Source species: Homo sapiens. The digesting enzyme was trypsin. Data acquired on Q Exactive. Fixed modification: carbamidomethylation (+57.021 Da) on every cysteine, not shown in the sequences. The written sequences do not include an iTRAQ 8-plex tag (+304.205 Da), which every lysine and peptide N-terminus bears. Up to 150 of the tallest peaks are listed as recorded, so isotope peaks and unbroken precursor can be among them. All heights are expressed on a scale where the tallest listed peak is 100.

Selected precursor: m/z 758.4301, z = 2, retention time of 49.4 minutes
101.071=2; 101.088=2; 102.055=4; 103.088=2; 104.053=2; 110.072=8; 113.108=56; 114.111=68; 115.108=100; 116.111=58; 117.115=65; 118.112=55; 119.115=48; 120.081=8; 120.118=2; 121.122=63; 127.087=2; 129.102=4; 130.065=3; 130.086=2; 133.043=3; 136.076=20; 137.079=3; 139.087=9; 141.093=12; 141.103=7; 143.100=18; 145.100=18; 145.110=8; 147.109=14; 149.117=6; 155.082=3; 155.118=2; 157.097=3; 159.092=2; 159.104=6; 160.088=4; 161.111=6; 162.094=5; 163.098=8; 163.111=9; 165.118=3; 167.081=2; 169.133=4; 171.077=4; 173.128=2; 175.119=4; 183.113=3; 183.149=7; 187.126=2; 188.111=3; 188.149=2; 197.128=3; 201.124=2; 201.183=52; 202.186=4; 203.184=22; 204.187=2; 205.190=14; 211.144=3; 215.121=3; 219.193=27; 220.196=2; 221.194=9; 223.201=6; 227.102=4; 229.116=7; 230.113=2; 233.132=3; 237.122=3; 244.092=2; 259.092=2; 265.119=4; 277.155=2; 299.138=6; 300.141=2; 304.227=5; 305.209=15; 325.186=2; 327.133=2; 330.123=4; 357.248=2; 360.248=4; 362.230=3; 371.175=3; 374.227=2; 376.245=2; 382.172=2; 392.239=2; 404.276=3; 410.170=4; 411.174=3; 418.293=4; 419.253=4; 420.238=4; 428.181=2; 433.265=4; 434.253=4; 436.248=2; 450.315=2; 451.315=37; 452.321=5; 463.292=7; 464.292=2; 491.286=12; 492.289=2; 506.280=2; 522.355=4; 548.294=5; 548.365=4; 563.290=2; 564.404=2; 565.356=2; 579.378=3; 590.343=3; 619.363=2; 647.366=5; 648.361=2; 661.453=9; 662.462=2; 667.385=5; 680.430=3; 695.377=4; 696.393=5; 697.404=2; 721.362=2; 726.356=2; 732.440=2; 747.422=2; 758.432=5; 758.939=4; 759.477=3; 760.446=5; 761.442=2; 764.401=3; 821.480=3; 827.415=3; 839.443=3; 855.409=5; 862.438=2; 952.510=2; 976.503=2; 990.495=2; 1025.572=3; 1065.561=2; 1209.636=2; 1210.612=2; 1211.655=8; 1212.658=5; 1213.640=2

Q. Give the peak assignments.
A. reporter ion 113.108, reporter ion 114.111, reporter ion 115.108, reporter ion 116.111, reporter ion 117.115, reporter ion 118.112, reporter ion 119.115, reporter ion 120.118, reporter ion 121.122, immonium C(cam) 133.043, immonium W 159.092, whole tag 305.209, y1+ 451.315, y1+ isotope 452.321, a1+ 463.292, a1+ isotope 464.292, b1+ 491.286, b1+ isotope 492.289, y2+ 564.404, y3+ 661.453, y3+ isotope 662.462, a3+ 667.385, b3+ 695.377, p++ 758.432, p++ isotope 758.939, y4+ 821.480, a4+ 827.415, b4+ 855.409, y6+ 1025.572, b6+ 1065.561

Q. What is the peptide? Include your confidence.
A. {"WGFCPIK": "90%"}

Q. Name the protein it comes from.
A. C-type mannose receptor 2 (MRC2, Q9UBG0), residues 225 to 231.

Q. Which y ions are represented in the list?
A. y1, y2, y3, y4 and y6.

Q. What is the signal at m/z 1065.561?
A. The peak at m/z 1065.561 is b6+: the first 6 residues (WGFCPI), charge 1+.

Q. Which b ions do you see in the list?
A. b1, b3, b4 and b6.